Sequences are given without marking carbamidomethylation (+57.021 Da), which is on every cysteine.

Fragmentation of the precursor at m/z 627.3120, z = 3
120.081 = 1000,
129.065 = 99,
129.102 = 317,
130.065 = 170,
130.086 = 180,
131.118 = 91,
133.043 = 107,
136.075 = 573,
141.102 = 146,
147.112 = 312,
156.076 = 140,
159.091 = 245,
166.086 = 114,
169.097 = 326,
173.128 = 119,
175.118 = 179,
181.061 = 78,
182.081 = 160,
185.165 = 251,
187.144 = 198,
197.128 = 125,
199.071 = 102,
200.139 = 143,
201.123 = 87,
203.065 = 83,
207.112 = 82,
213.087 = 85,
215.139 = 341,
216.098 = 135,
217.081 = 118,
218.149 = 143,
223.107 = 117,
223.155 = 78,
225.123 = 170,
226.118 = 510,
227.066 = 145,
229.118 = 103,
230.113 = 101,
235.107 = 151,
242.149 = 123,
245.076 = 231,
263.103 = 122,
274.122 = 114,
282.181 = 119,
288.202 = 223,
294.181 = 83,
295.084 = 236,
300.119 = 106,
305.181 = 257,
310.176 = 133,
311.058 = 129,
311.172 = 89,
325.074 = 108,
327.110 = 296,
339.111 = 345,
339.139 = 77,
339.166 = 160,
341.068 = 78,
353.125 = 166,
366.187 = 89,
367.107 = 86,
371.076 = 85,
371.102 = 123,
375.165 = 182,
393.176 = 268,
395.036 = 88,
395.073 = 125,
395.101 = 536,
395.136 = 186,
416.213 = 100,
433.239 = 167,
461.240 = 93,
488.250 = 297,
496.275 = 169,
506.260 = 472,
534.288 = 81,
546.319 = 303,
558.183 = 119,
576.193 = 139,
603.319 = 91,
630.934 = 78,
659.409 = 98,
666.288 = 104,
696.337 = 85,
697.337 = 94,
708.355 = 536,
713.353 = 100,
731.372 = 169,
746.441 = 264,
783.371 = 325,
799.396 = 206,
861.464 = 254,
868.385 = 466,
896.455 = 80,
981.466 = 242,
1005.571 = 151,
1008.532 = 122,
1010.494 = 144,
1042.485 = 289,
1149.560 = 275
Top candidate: QTYLPQPAICPDSVYK - very strong
Modified residues: only the fixed ones
Elemental formula: C85H130N20O26S
Theoretical neutral mass: 1878.9186 Da
Bond coverage: 11 of 15
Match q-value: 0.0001
Source protein: Discoidin domain-containing receptor 2 (DDR2, Q16832)
Precursor neutral mass: 1878.914 Da
Peak identities: 147.112: y1, 310.176: y2, 496.275: y4, 708.355: y6, 868.385: y7, 981.466: y8, 1149.560: y10, 230.113: b2, 393.176: b3, 506.260: b4, 603.319: b5, 731.372: b6, 129.102: y1-18, 130.086: y1-17, 213.087: b2-17, 375.165: b3-18, 488.250: b4-18, 282.181: int(PAI), 300.119: int(PDS), 133.043: imm C(cam), 136.075: imm Y

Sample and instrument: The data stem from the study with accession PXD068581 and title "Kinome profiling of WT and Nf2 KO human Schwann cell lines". Taxon: Homo sapiens. Conditions of this sample: strain: hTERT ipn02.3 2lambda Schwann cell line; material: cultured Schwann cells; genotype: NF2 knockout; clone: NF2 knockout clone 3; medium: DMEM with 10% fetal bovine serum; extract: multiplexed kinase inhibitor bead (MIB) enrichment. enzyme=trypsin. Mass spectrometer: Q Exactive HF. Fragmentation method: HCD.